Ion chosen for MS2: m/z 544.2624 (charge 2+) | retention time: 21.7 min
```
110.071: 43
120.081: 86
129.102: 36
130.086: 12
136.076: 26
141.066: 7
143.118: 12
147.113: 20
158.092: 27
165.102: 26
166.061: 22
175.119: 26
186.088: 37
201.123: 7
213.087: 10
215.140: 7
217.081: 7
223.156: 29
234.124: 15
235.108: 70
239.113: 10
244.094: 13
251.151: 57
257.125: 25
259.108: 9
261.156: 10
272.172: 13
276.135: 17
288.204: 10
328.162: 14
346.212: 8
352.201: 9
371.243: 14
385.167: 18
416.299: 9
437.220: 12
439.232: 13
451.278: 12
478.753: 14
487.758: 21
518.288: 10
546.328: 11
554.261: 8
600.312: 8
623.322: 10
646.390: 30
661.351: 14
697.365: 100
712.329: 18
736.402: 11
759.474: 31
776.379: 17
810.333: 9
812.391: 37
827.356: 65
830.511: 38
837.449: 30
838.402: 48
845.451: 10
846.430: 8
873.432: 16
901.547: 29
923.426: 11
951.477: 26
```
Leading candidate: FQDPNDVPR
Conf.: 99%
Formula: C47H70N14O16
Theoretical neutral mass: 1086.5094 Da
Matched intensity: 24%
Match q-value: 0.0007
From protein: RE54691p (Dmel\CG3803, Q9W1F5)
Residues: 188-196
Taxon: Drosophila melanogaster
Neutral mass: 1086.510 Da
Fragment assignments: 175.119 y1, 272.172 y2, 371.243 y3, 600.312 y5, 697.365 y6, 812.391 y7, 276.135 b2, 158.092 y1-NH3, 923.426 y8-NH3, 259.108 b2-NH3, 120.081 immonium F

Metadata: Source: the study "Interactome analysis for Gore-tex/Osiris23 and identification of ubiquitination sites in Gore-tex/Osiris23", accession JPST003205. The origin of the sample is Drosophila melanogaster. The study asks how the ER protein Gore-tex/Osiris23 (Gox) drives nanopore formation in Drosophila olfactory hair cuticle through ER-phagy and endocytosis. Affinity purification mass spectrometry of tagged Gox expressed in S2 cells was used to find interacting proteins, and a PTM analysis mapped Gox ubiquitination sites. Sample conditions: strain: Schneider 2 (S2) cells; material: cultured cells; medium: Sf-900II serum-free medium. The proteins had been digested by trypsin.